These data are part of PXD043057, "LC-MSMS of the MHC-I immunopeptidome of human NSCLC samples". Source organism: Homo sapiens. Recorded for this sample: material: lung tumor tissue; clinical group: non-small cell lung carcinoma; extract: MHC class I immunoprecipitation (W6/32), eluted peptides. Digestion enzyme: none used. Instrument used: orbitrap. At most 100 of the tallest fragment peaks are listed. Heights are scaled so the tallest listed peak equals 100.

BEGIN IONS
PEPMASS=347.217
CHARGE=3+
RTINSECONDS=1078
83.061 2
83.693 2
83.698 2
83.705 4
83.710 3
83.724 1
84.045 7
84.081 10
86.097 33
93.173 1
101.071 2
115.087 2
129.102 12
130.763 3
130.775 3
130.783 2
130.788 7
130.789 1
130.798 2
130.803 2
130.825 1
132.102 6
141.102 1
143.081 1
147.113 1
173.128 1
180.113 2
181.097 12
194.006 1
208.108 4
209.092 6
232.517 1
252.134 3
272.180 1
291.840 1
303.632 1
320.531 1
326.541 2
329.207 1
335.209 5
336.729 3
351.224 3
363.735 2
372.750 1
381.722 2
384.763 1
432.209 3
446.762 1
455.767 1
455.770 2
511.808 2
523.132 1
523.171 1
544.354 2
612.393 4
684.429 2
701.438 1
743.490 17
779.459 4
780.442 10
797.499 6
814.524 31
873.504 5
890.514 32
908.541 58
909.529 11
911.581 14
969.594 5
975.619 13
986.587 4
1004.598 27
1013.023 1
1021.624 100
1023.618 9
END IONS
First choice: QPAAKRQKL
Confidence: 0.99
Molecular formula: C45H82N16O12
Matched intensity: 40%
Bonds covered: 7 of 8
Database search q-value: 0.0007
Species: Homo sapiens
Measured neutral mass: 1038.629 Da
Ion assignments:
84.05 → imm(Q-NH3)
84.08 → imm(K-NH3)
86.10 → imm(L/I)
101.07 → a1
132.10 → y1
208.11 → b2-H2O
209.09 → b2-NH3
272.18 → y7+++
336.73 → y5++
363.74 → y6-NH3++
381.72 → b7-H2O++
544.35 → y4
743.49 → y6
780.44 → b7
797.50 → y7-NH3
814.52 → y7
908.54 → b8
911.58 → y8